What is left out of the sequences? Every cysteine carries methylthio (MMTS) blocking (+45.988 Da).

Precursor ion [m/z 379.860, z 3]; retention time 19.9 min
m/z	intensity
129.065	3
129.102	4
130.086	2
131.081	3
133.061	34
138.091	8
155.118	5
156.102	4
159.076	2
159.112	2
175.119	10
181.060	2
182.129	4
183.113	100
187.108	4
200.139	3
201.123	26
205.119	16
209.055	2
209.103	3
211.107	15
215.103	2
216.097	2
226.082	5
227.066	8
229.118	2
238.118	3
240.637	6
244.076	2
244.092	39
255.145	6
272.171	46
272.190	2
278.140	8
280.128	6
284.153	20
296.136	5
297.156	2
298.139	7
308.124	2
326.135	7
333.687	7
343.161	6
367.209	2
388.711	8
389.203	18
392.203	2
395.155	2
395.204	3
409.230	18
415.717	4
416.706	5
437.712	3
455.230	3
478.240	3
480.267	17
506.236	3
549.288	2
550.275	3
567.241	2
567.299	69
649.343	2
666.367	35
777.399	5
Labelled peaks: {"175.119": "y1 +R", "272.171": "y2 +P", "409.230": "y3 +H", "205.119": "y3(2+)", "480.267": "y4 +A", "240.637": "y4(2+)", "567.299": "y5 +S", "284.153": "y5(2+)", "666.367": "y6 +V", "333.687": "y6(2+)", "455.230": "y8(2+) +DQ", "229.118": "b2 +EV", "255.145": "y2-17", "392.203": "y3-17", "549.288": "y5-18", "550.275": "y5-17", "649.343": "y6-17", "777.399": "y7-17", "388.711": "y7-18(2+)", "389.203": "y7-17(2+)", "211.107": "b2-18", "326.135": "b3-18", "201.123": "a2", "131.081": "int. SA-28", "159.076": "int. SA", "159.112": "int. VS-28", "187.108": "int. VS", "209.103": "int. AH", "215.103": "int. VD", "216.097": "int. DQ-28", "244.092": "int. DQ", "296.136": "int. SAH", "343.161": "int. VDQ", "395.204": "int. VSAH"}
Top candidate: EVDQVSAHPR, high, 99%
Elemental formula: C47H76N16O17 | Intensity explained: 63% | Backbone bonds with an ion: 7 of 9 | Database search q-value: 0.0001 | Precursor neutral mass: 1136.558 Da

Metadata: The sample analysed here came from Marchantia polymorpha. The proteins underwent trypsin digestion. The peptide ions were fragmented by HCD; the mass spectrometer was Orbitrap Exploris 480.